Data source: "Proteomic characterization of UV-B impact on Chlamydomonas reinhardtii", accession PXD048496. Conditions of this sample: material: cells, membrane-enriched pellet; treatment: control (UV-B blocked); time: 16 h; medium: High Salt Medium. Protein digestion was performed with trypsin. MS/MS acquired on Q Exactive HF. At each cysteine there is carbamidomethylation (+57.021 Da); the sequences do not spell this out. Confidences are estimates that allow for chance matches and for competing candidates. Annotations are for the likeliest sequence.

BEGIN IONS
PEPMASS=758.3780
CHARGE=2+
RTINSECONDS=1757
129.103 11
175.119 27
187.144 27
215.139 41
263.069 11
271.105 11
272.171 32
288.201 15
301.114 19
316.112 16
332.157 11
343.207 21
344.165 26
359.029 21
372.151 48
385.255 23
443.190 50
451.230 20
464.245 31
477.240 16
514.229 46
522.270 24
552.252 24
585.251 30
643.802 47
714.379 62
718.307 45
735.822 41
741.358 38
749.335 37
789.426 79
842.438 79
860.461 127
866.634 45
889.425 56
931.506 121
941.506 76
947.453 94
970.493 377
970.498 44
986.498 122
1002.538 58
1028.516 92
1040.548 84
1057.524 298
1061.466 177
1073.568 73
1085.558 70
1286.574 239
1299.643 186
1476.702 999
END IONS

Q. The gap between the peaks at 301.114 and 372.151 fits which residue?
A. Gap: 71.037 | Match: alanine (A) | Residue mass: 71.037

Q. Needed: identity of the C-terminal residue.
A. Arginine, written R.

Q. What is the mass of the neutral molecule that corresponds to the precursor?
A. Multiplying (m/z − 1.00728) by 2 gives a neutral mass of 1514.741 Da.

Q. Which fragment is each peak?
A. y1 175.119; b4 301.114; b5 372.151; b6 443.190; b7 514.229; y4 522.270; b8 585.251; y7 789.426; y8-H2O 842.438; y8 860.461; y9 931.506; y10 1002.538; y11 1073.568

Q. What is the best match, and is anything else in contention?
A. [Acetyl]-SGGGAAAAAAGPLPYSR - 99%
Another precursor seems to contribute: GLM[Oxidation]DGSVQVDDIPR [z=2] - y2 272.171; y3 385.255; y6 714.379; y8 941.506; y10 1085.558